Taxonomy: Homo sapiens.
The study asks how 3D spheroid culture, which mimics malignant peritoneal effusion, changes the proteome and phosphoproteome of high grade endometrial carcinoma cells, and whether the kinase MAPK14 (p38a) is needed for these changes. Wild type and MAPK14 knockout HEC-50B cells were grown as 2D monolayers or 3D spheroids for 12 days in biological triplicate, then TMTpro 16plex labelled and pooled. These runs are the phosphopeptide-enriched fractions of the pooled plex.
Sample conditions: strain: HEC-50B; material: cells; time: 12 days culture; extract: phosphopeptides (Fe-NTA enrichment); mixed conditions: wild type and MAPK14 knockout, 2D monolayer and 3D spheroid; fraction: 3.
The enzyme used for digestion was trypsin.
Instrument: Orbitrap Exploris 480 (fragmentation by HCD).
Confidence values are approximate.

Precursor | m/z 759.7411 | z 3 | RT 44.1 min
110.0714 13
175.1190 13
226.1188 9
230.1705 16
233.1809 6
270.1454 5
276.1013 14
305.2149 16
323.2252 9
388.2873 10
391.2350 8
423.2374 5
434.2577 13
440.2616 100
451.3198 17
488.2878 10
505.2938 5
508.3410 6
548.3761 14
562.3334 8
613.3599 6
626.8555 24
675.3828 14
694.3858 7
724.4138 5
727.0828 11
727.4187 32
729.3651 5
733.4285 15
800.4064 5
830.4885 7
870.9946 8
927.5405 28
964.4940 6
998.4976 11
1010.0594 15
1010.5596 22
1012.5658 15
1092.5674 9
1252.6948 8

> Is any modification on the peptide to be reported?
Yes - a TMTpro tag on the N-terminus, a TMTpro tag on K4 and phosphorylation on T11.

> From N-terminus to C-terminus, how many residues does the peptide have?
15 residues in total.

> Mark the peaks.
175.1190: y1, 440.2616: y4, 434.2577: b1, 505.2938: b2, 562.3334: b5(2+), 1252.6948: b6, 626.8555: b6(2+), 675.3828: b7(2+), 423.2374: y4-NH3, 733.4285: y7-H3PO4, 830.4885: y8-H3PO4, 927.5405: y9-H3PO4, 727.0828: precursor-H3PO4(3+), 305.2149: whole tag

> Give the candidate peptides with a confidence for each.
(+304.21)-EAGK(+304.21)EEPPPLT(+79.97)PPAR
Estimated probability: 0.99

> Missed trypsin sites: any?
The count is 1, after K4.

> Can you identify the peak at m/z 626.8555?
m/z: 626.8555 | Ion: b6(2+) | Description: the first 6 residues (EAGKEE), charge 2+

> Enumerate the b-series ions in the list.
b1, b2, b5, b6 and b7.